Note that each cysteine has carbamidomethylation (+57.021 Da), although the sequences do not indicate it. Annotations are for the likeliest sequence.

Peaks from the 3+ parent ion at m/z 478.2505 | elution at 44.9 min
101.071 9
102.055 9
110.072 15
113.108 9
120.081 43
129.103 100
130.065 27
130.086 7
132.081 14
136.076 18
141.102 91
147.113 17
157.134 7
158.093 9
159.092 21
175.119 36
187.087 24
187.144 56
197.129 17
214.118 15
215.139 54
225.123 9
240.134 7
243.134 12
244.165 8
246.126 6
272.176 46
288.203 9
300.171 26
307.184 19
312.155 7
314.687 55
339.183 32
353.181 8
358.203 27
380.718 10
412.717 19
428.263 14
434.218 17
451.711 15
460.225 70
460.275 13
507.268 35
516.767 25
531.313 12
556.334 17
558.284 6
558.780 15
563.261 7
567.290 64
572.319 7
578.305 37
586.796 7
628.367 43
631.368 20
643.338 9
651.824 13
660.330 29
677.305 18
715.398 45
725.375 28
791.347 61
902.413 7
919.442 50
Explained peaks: 175.119 y1 +R; 434.218 y3 +CV; 563.261 y4 +E; 677.305 y5 +N; 791.347 y6 +N; 919.442 y7 +K; 460.225 y7++; 516.767 y8++ +I; 567.290 y9++ +T; 660.330 y10++ +W; 300.171 b2 +LW; 158.093 y1-NH3; 902.413 y7-NH3; 451.711 y7-NH3++; 558.284 y9-H2O++; 558.780 y9-NH3++; 272.176 a2; 102.055 imm(E); 159.092 imm(W)
Proposed sequence: LWTIKNNECVR, 0.99
Chemical formula: C62H101N19O18S
Mass error: +0.3 ppm
Protein: Transducin beta-like protein 3 (TBL3, Q12788)
Neutral mass: 1431.730 Da
Residues whose order the peaks leave open: C9-V10

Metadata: The sample comes from Homo sapiens. Sample conditions: strain: K562; material: nuclear fraction; extract: total protein; method: nanoLC-MS/MS Q Exactive Plus, data-dependent; fraction: unfractionated. Protease for the digest: trypsin. Fragmentation = HCD.